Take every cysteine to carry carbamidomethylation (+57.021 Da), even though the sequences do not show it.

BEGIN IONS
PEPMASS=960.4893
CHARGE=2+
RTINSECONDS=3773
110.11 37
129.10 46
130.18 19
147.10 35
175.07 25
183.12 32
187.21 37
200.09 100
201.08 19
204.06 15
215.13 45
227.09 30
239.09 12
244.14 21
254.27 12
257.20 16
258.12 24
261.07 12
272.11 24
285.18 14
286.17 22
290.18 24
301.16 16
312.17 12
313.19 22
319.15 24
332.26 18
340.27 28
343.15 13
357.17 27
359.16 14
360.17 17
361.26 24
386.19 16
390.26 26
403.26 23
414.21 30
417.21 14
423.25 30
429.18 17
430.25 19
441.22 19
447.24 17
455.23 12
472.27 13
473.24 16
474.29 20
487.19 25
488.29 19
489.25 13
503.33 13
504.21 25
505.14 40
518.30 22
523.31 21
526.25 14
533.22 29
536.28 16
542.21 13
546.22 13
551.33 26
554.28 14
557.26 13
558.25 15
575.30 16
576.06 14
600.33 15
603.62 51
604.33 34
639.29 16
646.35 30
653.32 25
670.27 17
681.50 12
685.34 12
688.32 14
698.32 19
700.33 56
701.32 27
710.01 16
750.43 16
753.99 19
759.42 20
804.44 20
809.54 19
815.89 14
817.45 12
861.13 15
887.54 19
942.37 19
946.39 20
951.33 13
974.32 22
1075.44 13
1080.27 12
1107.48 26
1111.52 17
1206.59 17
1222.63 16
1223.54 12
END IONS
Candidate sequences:
1. AQITHFFEHYKDLE(+14.02)K [very likely, 90%]
Mods: methylation on E14; Cleavages seen: 13 of 14; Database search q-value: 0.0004; Precursor neutral mass: 1918.964 Da; Order not shown by the fragments: A1-Q2
Assigned peaks:
m/z 200.09: b2
m/z 129.10: y1-H2O
m/z 110.11: immonium H
m/z 147.10: y1
m/z 183.12: b2-NH3
m/z 423.25: b7++
m/z 414.21: b4
m/z 646.35: y5
m/z 533.22: b5-H2O
m/z 551.33: b5
m/z 272.11: y2-H2O
m/z 290.18: y2
m/z 403.26: y3
m/z 313.19: b3
m/z 518.30: y4
m/z 523.31: a5
m/z 804.44: y12++
m/z 946.39: y7
m/z 809.54: y6
m/z 753.99: y11++
m/z 698.32: b6
m/z 1111.52: b9
m/z 386.19: a4 or y3-NH3
m/z 1222.63: y9
m/z 861.13: y13++
m/z 285.18: a3
m/z 1075.44: y8
m/z 685.34: y10++
m/z 1223.54: y9 isotope

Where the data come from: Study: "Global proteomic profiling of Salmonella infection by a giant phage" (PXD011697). Sample species: Salmonella phage SPN3US. Recorded for this sample: material: cells; medium: M9CA medium with glucose. Cleaved with trypsin. What were the spectra measured on? Orbitrap Fusion Lumos. Fragments were measured at unit resolution, so match them within 0.5 m/z.